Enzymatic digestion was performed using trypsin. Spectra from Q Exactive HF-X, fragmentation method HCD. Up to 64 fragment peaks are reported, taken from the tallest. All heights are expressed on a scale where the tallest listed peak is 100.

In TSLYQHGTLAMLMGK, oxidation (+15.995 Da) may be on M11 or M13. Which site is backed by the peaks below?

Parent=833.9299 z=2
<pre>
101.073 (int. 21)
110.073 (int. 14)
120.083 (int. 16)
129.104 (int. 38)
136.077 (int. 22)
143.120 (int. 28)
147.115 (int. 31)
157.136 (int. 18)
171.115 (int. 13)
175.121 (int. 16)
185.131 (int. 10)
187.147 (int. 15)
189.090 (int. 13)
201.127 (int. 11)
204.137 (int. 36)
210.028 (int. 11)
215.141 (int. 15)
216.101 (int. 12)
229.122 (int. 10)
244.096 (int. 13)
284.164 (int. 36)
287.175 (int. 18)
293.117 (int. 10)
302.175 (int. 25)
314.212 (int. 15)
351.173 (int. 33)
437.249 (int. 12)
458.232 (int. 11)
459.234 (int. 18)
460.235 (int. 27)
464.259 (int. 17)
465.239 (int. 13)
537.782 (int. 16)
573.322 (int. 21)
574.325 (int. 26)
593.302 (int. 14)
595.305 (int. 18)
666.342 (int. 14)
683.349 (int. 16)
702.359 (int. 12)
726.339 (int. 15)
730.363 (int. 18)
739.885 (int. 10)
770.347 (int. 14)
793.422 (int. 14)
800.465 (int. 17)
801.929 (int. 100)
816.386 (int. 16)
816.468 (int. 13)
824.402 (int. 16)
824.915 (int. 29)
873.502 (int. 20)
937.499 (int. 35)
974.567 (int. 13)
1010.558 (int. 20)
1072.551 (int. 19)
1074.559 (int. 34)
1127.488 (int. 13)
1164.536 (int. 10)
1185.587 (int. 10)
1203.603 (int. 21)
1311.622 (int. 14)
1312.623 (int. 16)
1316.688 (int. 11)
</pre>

Assigned site M13: TSLYQHGTLAMLM(ox)GK. The modification must be on M13, not on M11, to fit y3 at 351.173, y4 at 464.259 and b11 at 1203.603.

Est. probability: 99%
What each peak is:
m/z 101.07: imm. Q
m/z 110.07: imm. H
m/z 129.10: y1-H2O
m/z 136.08: imm. Y
m/z 147.12: y1
m/z 157.14: internal LA-CO
m/z 185.13: internal LA
m/z 187.15: internal TL-CO
m/z 189.09: b2
m/z 201.13: internal SL
m/z 204.14: y2
m/z 215.14: internal TL
m/z 284.16: b3-H2O
m/z 287.18: y3-CH4SO
m/z 302.18: b3
m/z 351.17: y3
m/z 437.25: a4
m/z 464.26: y4
m/z 465.24: b4
m/z 537.78: y10 2+
m/z 593.30: b5
m/z 595.31: y5
m/z 666.34: y6
m/z 683.35: y12 2+
m/z 730.36: b6
m/z 739.89: y13 2+
m/z 770.35: b7-NH3
m/z 801.93: prec-CH4SO 2+
m/z 824.92: prec-H2O 2+
m/z 873.50: y9-CH4SO
m/z 937.50: y9
m/z 1010.56: y10-CH4SO
m/z 1072.55: b10
m/z 1074.56: y10
m/z 1185.59: b11-H2O
m/z 1203.60: b11
m/z 1316.69: b12